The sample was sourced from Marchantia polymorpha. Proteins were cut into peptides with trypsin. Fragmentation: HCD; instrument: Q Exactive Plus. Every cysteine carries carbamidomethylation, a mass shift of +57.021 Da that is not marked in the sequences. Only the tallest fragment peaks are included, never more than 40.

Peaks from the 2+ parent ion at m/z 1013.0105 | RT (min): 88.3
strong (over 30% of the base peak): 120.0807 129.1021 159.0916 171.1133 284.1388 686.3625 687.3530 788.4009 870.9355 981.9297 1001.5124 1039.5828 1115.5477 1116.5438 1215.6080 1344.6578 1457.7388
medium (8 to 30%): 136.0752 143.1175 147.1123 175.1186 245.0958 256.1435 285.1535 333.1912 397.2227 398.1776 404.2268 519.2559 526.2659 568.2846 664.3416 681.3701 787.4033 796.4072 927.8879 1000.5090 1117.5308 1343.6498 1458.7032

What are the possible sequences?
GINPWIEVDGGVTPAN(deam)AWK
Chance of being right: 98%

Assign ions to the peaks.
y1 at 147.1123, y2 at 333.1912, y3 at 404.2268, y4 at 519.2559, y6 at 687.3530, y7 at 788.4009, y10 at 1001.5124, y11 at 1116.5438, y12 at 1215.6080, y13 at 1344.6578, y14 at 1457.7388, y16++ at 870.9355, b2 at 171.1133, b3 at 285.1535, b5 at 568.2846, b6 at 681.3701, y1-H2O at 129.1021, b6-NH3 at 664.3416, a2 at 143.1175, int PW-CO at 256.1435, int PW at 284.1388, int PWI at 397.2227, int PWIE at 526.2659, immonium W at 159.0916

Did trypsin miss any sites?
It has none.

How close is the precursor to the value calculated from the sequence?
Against the calculated m/z of 1013.0074, the error is +3.0 ppm.

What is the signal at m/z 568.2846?
The peak at m/z 568.2846 belongs to b5, i.e. the first 5 residues (GINPW), charge 1+.